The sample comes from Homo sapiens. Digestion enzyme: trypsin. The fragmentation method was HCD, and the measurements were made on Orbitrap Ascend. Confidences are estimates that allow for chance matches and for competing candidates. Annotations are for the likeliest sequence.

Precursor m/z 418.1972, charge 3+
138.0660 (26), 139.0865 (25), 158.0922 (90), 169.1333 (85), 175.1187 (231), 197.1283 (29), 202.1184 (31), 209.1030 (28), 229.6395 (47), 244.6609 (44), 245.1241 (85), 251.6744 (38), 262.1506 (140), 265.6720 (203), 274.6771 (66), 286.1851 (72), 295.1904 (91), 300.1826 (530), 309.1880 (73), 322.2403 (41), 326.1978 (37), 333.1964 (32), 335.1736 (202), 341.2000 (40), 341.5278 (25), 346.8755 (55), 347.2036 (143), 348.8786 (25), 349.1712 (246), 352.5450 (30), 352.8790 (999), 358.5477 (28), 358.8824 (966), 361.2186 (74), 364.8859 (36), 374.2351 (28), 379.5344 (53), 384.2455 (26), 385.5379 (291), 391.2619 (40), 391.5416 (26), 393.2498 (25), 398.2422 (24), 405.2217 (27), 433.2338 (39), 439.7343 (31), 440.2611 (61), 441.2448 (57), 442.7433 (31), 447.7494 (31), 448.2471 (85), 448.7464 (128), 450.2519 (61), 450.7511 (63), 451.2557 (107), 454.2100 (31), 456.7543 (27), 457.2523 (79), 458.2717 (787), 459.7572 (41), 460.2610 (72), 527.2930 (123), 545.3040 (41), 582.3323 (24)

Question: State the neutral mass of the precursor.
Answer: Multiplying (m/z − 1.00728) by 3 gives a neutral mass of 1251.570 Da.

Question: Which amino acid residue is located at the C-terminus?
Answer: Residue: arginine (R).

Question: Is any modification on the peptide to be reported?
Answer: Affirmative: a TMTpro tag on the N-terminus, phosphorylation on S1 and phosphorylation on S3.

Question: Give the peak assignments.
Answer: y_1-NH3 = 158.0922, y_1 = 175.1187, y_4++ = 229.6395, y_2-NH3 = 245.1241, y_2 = 262.1506, b_2-H3PO4++ = 265.6720, b_3-H3PO4++ = 349.1712, y_3 = 361.2186, parent-H3PO4+++ = 385.5379, y_4-H2O = 440.2611, y_4-NH3 = 441.2448, y_4 = 458.2717, y_5-H3PO4 = 527.2930

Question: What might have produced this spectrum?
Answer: {"[TMTpro]-S[Phospho]RS[Phospho]PVSR": "very high, 99%"}

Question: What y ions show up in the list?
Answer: y1, y2, y3 and y4.

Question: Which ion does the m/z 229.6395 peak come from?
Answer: Peak at m/z 229.6395, assigned y_4++: the last 4 residues (PVSR), charge 2+.